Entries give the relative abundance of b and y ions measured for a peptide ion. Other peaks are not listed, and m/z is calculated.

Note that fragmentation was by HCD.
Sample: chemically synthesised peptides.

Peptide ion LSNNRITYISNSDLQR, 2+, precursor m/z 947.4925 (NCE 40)
175.119[949] y1
201.123[210] b2
303.178[120] y2
315.166[60] b3
416.262[999] y3
429.209[60] b4
481.756[10] b8²⁺
531.289[70] y4
581.814[10] b10²⁺
585.310[250] b5
618.321[70] y5
698.394[40] b6
732.363[70] y6
790.413[20] y13²⁺
799.442[100] b7
819.396[270] y7
847.434[30] y14²⁺
890.950[10] y15²⁺
932.480[210] y8
962.505[190] b8
1075.589[110] b9
1095.543[190] y9
1162.621[50] b10
1196.591[350] y10
1276.664[40] b11
1309.675[150] y11
1363.696[20] b12
1478.723[320] b13
1591.807[20] b14

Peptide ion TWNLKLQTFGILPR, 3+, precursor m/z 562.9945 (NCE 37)
175.119[110] y1
272.172[280] y2
288.134[390] b2
322.182[30] b5²⁺
385.256[280] y3
402.177[120] b3
498.340[170] y4
515.261[60] b4
555.361[999] y5
586.861[160] y10²⁺
643.403[40] y11²⁺
700.425[70] y12²⁺
702.430[490] y6
756.440[50] b6
803.477[470] y7
884.499[30] b7
931.536[500] y8
985.547[20] b8
1044.620[589] y9
1172.715[140] y10

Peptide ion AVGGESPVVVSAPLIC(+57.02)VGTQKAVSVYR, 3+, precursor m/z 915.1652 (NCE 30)
171.113[307] b2
175.119[154] y1
228.134[96] b3
285.156[192] b4
338.182[135] y2
414.198[211] b5
437.251[135] y3
501.230[327] b6
524.283[327] y4
598.283[96] b7
604.343[19] y11²⁺
623.351[211] y5
684.359[135] y12²⁺
694.388[269] y6
697.352[230] b8
740.901[135] y13²⁺
796.420[192] b9
797.443[135] y14²⁺
822.483[173] y7
845.969[999] y15²⁺
881.488[365] y16²⁺
895.488[96] b10
925.004[615] y17²⁺
950.542[115] y8
974.538[653] y18²⁺
982.520[38] b11
1024.072[403] y19²⁺
1025.554[365] b21²⁺
1051.589[96] y9
1053.557[38] b12
1073.606[96] y20²⁺
1108.611[557] y10
1110.606[154] b23²⁺
1165.649[115] y22²⁺
1207.679[230] y11
1287.191[19] y25²⁺
1367.710[461] y12
1480.794[96] y13
1690.931[327] y15
1692.899[327] b18
1761.968[19] y16
1849.000[38] y17

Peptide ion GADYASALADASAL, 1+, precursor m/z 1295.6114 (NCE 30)
129.066[30] b2
244.093[240] b3
407.156[230] b4
478.193[609] b5
565.225[539] b6
636.262[999] b7
749.346[649] b8
820.384[320] b9
935.411[210] b10
1006.448[140] b11

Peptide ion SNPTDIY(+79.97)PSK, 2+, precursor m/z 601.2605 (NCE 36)
147.113[170] y1
202.082[410] b2
234.145[140] y2
331.198[999] y3
452.197[10] y7²⁺
500.723[539] y8²⁺
574.227[559] y4
687.311[420] y5
802.338[619] y6
903.386[689] y7
1000.439[360] y8

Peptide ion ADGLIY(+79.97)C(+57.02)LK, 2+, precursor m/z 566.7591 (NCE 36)
147.113[190] y1
187.071[270] b2
244.093[430] b3
260.197[130] y2
357.177[70] b4
388.674[100] y5²⁺
420.228[270] y3
445.216[50] y6²⁺
663.257[899] y4
776.341[999] y5
889.425[90] y6
946.447[210] y7
1061.474[20] y8

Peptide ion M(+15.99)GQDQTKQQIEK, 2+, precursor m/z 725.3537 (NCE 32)
147.113[519] y1
205.064[290] b2
276.155[999] y2
333.123[490] b3
389.239[450] y3
448.150[400] b4
467.208[120] b8²⁺
517.298[210] y4
531.238[390] b9²⁺
576.208[190] b5
587.780[150] b10²⁺
623.325[220] y10²⁺
645.357[400] y5
651.836[340] y11²⁺
677.256[120] b6
773.452[300] y6
805.351[130] b7
874.499[490] y7
933.409[220] b8
1002.558[350] y8
1061.468[290] b9
1117.585[689] y9
1174.552[360] b10
1303.595[230] b11

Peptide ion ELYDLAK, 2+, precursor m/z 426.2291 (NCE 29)
147.113[350] y1
218.150[569] y2
243.134[40] b2
305.166[170] y5²⁺
331.234[480] y3
361.708[10] y6²⁺
446.261[879] y4
609.324[999] y5
722.408[50] y6

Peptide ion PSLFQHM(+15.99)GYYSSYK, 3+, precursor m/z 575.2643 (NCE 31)
147.113[549] y1
185.092[370] b2
298.176[150] b3
310.176[300] y2
355.685[260] b6²⁺
397.208[300] y3
429.202[130] b7²⁺
445.245[90] b4
457.713[90] b8²⁺
484.240[200] y4
539.245[90] b9²⁺
573.303[90] b5
576.245[380] y9²⁺
647.304[240] y5
664.292[170] b11²⁺
710.362[90] b6
713.808[440] y11²⁺
813.867[999] y13²⁺
867.388[549] y7
1014.424[250] y8
1151.483[200] y9